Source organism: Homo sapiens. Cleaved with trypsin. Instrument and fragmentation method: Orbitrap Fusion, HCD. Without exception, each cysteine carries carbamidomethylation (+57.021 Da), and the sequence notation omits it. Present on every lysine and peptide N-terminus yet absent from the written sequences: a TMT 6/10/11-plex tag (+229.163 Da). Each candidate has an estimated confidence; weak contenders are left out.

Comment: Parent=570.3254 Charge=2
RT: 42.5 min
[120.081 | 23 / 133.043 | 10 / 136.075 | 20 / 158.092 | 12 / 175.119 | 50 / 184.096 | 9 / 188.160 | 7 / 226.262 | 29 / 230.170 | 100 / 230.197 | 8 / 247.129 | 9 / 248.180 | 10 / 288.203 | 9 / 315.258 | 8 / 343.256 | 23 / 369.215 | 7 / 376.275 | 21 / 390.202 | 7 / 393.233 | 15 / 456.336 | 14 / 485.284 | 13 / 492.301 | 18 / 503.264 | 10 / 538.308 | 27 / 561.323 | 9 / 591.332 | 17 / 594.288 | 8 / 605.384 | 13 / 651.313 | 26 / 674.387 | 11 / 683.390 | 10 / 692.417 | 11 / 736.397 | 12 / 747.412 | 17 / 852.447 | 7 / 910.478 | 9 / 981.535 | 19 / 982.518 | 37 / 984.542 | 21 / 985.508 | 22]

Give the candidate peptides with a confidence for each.
YVLSCLR (99%)

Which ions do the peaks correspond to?
immonium C(cam) at 133.043 | immonium Y at 136.075 | y1-NH3 at 158.092 | y1 at 175.119 | tag ion at 230.170 | y2 at 288.203 | b1 at 393.233 | b2 at 492.301 | precursor-H2O 2+ at 561.323 | b3 at 605.384 | b4 at 692.417 | y6 at 747.412 | b5 at 852.447

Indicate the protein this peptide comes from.
Bromodomain-containing protein 2 (BRD2, P25440), residues 702 to 708.

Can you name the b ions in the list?
b1, b2, b3, b4 and b5.

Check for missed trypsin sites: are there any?
The peptide contains none.

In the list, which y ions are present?
y1, y2 and y6.